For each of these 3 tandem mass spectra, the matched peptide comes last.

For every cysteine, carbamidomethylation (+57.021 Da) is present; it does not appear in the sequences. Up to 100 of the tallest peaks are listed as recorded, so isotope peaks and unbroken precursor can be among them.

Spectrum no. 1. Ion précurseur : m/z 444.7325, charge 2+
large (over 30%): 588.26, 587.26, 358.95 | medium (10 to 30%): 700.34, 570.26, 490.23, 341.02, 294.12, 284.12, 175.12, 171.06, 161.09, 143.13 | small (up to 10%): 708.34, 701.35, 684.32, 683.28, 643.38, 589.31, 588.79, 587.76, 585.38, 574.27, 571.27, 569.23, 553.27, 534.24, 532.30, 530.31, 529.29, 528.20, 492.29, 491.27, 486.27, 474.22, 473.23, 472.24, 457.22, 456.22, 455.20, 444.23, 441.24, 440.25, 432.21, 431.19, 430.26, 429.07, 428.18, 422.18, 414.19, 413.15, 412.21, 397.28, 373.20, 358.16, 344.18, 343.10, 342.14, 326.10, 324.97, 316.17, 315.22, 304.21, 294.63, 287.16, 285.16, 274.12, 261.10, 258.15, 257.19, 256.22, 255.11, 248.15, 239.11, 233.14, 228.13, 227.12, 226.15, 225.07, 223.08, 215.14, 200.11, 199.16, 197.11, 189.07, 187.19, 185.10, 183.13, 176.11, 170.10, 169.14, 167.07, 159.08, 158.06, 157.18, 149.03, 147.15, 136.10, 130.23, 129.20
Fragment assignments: a2 = 161.09, b2-H2O = 171.06, y1 = 175.12, b2 = 189.07, a3 = 274.12, b3-H2O = 284.12, y2-NH3 = 287.16, y4++ = 294.12, y2 = 304.21, y3-H2O = 472.24, y3-NH3 = 473.23, y3-NH3 isotope = 474.22, y3 = 490.23, y3 isotope = 491.27, y4-H2O = 569.23, y4-NH3 = 570.26, b5 = 585.38, y4 = 587.26, y5 = 700.34, y5 isotope = 701.35
Peptide call: STLPWER
Match confidence: high, 99%
Matched intensity: 42%

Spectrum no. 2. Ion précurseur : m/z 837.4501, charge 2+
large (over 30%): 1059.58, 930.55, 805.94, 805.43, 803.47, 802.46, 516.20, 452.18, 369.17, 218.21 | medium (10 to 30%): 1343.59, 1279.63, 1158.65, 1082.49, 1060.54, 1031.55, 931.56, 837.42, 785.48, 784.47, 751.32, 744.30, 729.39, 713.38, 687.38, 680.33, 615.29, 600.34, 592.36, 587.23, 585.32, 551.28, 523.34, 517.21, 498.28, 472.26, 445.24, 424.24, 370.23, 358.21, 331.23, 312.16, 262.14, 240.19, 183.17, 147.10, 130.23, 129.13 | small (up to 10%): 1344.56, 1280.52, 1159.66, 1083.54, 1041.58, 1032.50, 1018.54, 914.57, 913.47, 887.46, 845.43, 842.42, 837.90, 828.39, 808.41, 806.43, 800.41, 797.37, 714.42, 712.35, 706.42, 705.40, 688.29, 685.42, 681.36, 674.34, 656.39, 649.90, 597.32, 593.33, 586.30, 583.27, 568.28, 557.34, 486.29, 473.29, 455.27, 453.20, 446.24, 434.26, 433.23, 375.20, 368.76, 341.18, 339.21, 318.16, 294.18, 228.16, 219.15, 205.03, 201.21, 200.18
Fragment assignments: y1-H2O = 129.13, y1 = 147.10, y2-H2O = 200.18, y2 = 218.21, b3-H2O = 294.18, b3 = 312.16, y3 = 331.23, a4 = 341.18, b4 = 369.17, b4 isotope = 370.23, y4 = 445.24, y4 isotope = 446.24, b5-H2O = 498.28, b5 = 516.20, b5 isotope = 517.21, a6 = 587.23, y5 = 592.36, y5 isotope = 593.33, b6-H2O = 597.32, b6 = 615.29, y6-H2O = 687.38, y6-H2O isotope = 688.29, y6 = 705.40, b7 = 744.30, y7-H2O = 784.47, y7 = 802.46, y7 isotope = 803.47, precursor-H2O++ = 828.39, y8 = 930.55, y8 isotope = 931.56, y9-H2O = 1041.58, y9 = 1059.58, y9 isotope = 1060.54, b10 = 1082.49, b10 isotope = 1083.54, y10 = 1158.65, y10 isotope = 1159.66, b12 = 1343.59, b12 isotope = 1344.56
Peptide call: [-17.0265]-QSLGM[+15.9949]VEKPIFNLAK
Match confidence: high, 99%
Matched intensity: 56%

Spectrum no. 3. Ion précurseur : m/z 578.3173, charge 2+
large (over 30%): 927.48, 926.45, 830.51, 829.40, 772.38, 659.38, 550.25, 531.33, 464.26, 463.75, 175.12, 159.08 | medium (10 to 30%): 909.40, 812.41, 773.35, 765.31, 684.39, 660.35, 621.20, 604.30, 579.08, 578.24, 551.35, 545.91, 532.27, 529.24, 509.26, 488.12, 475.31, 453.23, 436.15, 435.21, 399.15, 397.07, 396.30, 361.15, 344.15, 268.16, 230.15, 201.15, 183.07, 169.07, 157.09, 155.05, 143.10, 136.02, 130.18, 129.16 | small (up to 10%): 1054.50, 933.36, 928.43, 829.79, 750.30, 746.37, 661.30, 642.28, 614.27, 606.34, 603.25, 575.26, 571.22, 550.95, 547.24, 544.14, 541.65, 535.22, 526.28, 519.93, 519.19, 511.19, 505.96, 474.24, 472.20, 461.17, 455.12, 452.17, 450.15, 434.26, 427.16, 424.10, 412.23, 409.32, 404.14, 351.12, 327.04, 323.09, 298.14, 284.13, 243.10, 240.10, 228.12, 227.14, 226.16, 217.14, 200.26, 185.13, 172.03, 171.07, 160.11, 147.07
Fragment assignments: a2 = 200.26, b2 = 228.12, b3 = 327.04, y3 = 344.15, b6 = 614.27, y7 = 772.38, y7 isotope = 773.35, b8 = 812.41, y8 = 829.40
Peptide call: VQVGTEVVVEP
Match confidence: fairly high, 90%
Matched intensity: 13%

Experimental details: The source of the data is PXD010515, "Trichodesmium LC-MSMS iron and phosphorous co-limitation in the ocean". The sample was obtained from Trichodesmium erythraeum IMS101. Trichodesmium erythraeum IMS101 was grown under replete, iron-limited, phosphorus-limited and Fe/P co-limited conditions. Cell lines had been selected under 380 or 750 ppm CO2 for about 7 years. The study compares label-free proteomes across nutrient and CO2 treatments with three biological replicates each. Proteins extracted, embedded in polyacrylamide tube gel, reduced, alkylated, trypsin digested, peptides extracted; label-free LC-MS/MS on Orbitrap Fusion. Conditions of this sample: strain: IMS101. The protease used was trypsin. Spectrometer: Orbitrap Fusion. Fragments were measured at unit resolution, so match them within 0.5 m/z.